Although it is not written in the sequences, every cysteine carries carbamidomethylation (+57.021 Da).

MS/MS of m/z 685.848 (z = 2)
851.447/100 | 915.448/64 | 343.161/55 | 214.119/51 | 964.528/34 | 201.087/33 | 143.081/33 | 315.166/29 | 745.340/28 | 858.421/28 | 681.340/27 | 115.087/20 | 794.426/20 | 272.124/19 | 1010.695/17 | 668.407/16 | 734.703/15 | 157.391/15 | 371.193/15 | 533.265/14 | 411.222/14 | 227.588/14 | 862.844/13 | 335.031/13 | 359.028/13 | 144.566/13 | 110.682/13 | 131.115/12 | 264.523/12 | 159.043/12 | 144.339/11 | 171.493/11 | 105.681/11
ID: AAAEIGINATHM(ox)R (99%)
Mods: oxidation on M12; Calculated monoisotopic mass: 1369.6772 Da; Bond coverage: 6 of 12; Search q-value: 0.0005; Residues the ladder does not order: N8-R13
Labelled peaks:
115.087,a2
143.081,b2
214.119,b3
272.124,int AAE
315.166,a4
343.161,b4
371.193,int AEIG
681.340,y6-CH4SO
745.340,y6
794.426,y7-CH4SO
851.447,y8-CH4SO
858.421,y7
915.448,y8
964.528,y9-CH4SO

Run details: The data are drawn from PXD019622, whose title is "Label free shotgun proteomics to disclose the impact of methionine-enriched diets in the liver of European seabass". The biological source of the sample is Dicentrarchus labrax. Digest: trypsin. For these measurements the instrument was Q Exactive.